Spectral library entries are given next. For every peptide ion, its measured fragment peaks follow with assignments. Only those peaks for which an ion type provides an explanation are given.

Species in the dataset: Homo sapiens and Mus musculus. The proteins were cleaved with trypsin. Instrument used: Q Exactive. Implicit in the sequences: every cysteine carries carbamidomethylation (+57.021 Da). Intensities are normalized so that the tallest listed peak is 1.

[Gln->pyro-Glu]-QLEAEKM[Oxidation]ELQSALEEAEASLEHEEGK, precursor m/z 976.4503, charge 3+
'101.071': 0.47 "imm(Q)", '102.055': 0.47 "imm(E)", '129.102': 0.57 "y1-H2O", '147.112': 0.52 "y1", '197.128': 0.41 "a2", '201.086': 0.71 "EA internal"
'204.134': 0.60 "y2", '225.123': 0.35 "b2", '243.133': 0.68 "LE internal", '259.091': 0.28 "EE internal", '330.129': 0.33 "EAE internal", '354.165': 0.56 "b3"
'425.201': 0.51 "b4", '462.218': 0.41 "y4", '536.253': 0.32 "b9^2+", '554.244': 0.40 "b5", '599.277': 0.81 "y5", '634.793': 0.97 "b11-H2O^2+"
'643.798': 0.47 "b11^2+", '670.314': 0.66 "b12-H2O^2+", '728.317': 0.49 "y6", '841.403': 0.40 "y7", '928.436': 0.91 "y8", '958.416': 0.69 "b8"
'999.473': 0.81 "y9", '1071.497': 0.46 "b9", '1128.516': 0.74 "y10", '1199.551': 1.00 "b10", '1328.596': 0.47 "y12", '1357.622': 0.32 "b12"
'1457.646': 0.36 "y13", '1458.638': 0.36 "y13 M+1"
Reliability: 0.99

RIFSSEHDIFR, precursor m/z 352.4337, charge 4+
'102.055': 0.07 "imm(E)", '110.071': 0.24 "imm(H)", '112.087': 0.06 "imm(R-NH3)", '120.081': 1.00 "imm(F)", '147.076': 0.03 "SS-CO internal", '157.108': 0.15 "y1-H2O"
'158.093': 0.02 "y1-NH3", '175.071': 0.02 "SS internal", '175.118': 0.13 "y1", '242.197': 0.31 "a2", '249.097': 0.03 "EH-H2O internal", '253.092': 0.04 "HD internal"
'267.108': 0.02 "EH internal", '270.191': 0.43 "b2", '305.159': 0.03 "y2-NH3", '322.186': 0.10 "y2", '344.181': 0.21 "y5^2+", '389.265': 0.06 "a3"
'399.697': 0.04 "y6-H2O^2+", '408.702': 0.02 "y6^2+", '417.259': 0.10 "b3", '435.270': 0.13 "y3", '452.218': 0.07 "y7^2+", '477.724': 0.05 "b8-H2O^2+"
'495.734': 0.08 "y8^2+", '550.297': 0.22 "y4", '687.354': 0.10 "y5", '816.395': 0.03 "y6"
Reliability: 0.99